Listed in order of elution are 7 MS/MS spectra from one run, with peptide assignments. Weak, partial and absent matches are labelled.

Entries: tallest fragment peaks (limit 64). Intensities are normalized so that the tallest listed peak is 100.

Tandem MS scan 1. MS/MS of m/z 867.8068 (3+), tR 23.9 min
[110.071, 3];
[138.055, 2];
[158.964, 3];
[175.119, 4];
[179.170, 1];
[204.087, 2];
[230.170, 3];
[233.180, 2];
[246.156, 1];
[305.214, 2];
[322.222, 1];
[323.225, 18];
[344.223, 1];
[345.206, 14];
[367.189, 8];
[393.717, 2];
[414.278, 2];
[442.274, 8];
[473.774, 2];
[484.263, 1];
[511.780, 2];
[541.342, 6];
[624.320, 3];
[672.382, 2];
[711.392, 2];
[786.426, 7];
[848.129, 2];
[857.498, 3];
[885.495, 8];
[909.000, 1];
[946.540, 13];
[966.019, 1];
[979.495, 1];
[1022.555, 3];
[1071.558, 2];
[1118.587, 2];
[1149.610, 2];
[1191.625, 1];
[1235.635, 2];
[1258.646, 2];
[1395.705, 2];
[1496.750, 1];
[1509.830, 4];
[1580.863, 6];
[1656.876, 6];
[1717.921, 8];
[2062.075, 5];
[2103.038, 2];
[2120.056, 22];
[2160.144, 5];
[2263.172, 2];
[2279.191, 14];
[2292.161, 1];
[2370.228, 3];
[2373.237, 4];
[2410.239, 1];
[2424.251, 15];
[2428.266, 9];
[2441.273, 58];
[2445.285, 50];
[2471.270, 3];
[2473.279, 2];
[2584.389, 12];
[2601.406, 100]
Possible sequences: none found

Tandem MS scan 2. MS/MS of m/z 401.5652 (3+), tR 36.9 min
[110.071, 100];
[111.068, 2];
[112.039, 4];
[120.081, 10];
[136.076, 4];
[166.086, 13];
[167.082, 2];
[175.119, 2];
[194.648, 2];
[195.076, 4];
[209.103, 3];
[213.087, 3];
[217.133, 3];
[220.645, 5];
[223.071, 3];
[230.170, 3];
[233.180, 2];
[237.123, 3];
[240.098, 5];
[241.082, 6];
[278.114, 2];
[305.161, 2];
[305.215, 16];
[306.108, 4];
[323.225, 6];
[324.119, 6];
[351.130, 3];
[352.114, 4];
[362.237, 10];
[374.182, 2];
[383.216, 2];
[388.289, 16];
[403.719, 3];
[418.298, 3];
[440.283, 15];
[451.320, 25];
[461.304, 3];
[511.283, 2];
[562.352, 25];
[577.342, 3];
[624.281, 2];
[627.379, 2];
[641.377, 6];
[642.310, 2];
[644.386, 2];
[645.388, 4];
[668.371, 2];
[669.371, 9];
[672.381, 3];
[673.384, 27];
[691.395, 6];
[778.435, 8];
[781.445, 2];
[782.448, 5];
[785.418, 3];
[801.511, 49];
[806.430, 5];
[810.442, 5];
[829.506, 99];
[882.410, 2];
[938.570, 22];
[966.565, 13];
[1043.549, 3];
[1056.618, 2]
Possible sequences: unidentified

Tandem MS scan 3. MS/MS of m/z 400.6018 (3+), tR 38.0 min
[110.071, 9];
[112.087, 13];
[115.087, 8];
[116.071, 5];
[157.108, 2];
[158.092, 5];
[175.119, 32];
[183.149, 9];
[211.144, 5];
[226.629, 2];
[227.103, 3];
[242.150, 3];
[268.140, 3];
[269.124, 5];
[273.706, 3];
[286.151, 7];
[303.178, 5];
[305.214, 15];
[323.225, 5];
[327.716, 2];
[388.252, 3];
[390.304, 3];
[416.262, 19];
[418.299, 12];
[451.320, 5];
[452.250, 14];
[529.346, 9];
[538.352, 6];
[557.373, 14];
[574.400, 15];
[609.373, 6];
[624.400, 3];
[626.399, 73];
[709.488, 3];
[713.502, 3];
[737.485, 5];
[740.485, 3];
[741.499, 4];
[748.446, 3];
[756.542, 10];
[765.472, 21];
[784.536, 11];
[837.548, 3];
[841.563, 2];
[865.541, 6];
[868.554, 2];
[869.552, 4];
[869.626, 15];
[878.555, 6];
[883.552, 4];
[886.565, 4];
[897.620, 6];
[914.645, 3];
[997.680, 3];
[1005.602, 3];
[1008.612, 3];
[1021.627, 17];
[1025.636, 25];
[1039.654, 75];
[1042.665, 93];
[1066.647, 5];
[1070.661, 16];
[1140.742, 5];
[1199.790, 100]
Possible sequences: {"[+304.2071]-IRPLLQR": "high", "[+304.2071]-LRPIIQR": "very low", "[+304.2071]-LRPLLQR": "very low"}
I/L variants: identical fragment masses.
Ion assignments (top candidate): 175.119 y1; 303.178 y2; 416.262 y3; 529.346 y4; 626.399 y5; 418.299 b1; 574.400 b2; 784.536 b4; 897.620 b5; 157.108 y1-H2O; 158.092 y1-NH3; 286.151 y2-NH3; 609.373 y5-NH3; 765.472 y6-NH3; 557.373 b2-NH3; 327.716 b3-NH3++; 390.304 a1; 756.542 a4; 869.626 a5; 1199.790 precursor; 112.087 Imm-R-NH3; 305.214 whole tag

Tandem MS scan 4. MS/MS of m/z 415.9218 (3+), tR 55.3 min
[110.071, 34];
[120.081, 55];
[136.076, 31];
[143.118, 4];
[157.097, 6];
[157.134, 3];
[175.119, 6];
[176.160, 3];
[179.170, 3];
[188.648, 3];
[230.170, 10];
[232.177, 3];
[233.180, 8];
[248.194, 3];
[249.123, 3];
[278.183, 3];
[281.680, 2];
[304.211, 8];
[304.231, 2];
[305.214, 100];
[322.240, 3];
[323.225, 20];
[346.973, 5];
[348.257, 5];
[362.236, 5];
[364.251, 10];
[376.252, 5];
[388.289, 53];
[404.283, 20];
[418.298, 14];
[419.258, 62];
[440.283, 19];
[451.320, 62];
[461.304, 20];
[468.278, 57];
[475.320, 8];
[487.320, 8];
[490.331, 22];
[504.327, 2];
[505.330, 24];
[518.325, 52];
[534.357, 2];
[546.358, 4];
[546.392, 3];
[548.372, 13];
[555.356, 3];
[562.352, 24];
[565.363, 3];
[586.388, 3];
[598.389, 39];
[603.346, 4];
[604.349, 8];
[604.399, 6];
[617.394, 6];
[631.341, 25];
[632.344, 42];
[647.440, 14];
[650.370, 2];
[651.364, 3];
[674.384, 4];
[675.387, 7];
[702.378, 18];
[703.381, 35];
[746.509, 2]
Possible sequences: no confident match

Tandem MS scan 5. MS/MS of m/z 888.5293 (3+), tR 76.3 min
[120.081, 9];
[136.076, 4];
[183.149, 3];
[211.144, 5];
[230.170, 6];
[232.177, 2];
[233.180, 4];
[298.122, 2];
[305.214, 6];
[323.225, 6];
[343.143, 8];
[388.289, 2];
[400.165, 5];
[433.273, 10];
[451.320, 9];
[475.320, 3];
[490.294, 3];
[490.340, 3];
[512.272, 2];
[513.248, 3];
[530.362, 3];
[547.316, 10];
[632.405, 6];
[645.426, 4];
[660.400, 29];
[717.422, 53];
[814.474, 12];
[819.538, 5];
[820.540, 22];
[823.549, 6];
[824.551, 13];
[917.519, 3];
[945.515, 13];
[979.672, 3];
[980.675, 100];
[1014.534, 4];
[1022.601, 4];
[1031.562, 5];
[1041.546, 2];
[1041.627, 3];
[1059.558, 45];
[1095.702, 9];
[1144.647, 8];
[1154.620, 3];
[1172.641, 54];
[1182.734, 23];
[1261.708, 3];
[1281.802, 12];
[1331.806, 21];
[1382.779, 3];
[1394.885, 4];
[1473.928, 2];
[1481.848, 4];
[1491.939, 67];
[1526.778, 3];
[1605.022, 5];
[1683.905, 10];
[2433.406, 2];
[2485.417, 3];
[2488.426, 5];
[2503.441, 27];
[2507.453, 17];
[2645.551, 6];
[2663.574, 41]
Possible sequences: unassigned

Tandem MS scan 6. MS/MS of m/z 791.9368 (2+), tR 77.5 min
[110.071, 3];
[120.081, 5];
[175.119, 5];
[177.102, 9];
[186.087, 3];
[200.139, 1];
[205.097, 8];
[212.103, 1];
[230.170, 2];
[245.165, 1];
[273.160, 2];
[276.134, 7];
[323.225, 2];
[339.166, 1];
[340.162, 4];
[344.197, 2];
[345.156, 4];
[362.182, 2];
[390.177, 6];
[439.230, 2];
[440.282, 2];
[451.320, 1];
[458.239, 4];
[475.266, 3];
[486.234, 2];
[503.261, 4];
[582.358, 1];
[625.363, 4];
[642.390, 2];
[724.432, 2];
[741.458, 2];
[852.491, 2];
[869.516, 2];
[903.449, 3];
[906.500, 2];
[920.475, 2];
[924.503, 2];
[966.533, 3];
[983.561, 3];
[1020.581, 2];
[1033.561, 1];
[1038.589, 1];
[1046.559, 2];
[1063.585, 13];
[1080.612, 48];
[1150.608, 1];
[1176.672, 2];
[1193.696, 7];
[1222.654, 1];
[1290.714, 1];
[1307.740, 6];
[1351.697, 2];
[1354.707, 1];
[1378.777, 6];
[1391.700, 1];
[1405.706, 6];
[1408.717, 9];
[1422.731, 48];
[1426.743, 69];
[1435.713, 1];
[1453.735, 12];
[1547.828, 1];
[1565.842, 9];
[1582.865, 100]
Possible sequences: unknown

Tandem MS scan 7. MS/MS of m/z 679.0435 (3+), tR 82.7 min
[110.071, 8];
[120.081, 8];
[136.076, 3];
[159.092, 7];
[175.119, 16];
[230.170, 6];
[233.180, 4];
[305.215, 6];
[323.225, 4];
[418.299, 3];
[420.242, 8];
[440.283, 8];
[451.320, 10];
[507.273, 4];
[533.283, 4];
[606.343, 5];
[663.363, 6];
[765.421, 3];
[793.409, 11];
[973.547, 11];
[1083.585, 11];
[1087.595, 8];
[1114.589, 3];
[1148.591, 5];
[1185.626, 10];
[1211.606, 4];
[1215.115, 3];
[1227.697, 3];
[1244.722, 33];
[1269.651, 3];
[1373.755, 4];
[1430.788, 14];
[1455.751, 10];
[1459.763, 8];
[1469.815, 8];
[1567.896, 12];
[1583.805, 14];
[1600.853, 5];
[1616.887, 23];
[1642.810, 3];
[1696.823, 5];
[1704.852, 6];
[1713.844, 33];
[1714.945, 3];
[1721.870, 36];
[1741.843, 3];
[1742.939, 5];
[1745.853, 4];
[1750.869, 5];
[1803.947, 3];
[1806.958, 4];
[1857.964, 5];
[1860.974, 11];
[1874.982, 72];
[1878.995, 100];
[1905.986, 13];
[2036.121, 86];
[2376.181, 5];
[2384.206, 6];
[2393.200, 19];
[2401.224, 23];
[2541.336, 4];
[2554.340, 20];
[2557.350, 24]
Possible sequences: unknown

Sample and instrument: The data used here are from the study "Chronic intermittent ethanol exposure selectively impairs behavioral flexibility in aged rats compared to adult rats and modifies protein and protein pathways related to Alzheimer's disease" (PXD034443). In terms of species, the sample is from Rattus norvegicus. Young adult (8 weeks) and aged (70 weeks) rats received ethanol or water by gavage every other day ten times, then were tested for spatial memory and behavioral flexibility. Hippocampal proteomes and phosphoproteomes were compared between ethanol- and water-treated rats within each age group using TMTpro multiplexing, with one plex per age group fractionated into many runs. Conditions of this sample: material: hippocampus; time: aged (70 weeks old at start); tmt mix: ethanol gavage and water gavage rats; fraction: 5. Proteins were digested with trypsin. Mass spectrometer: Q Exactive HF.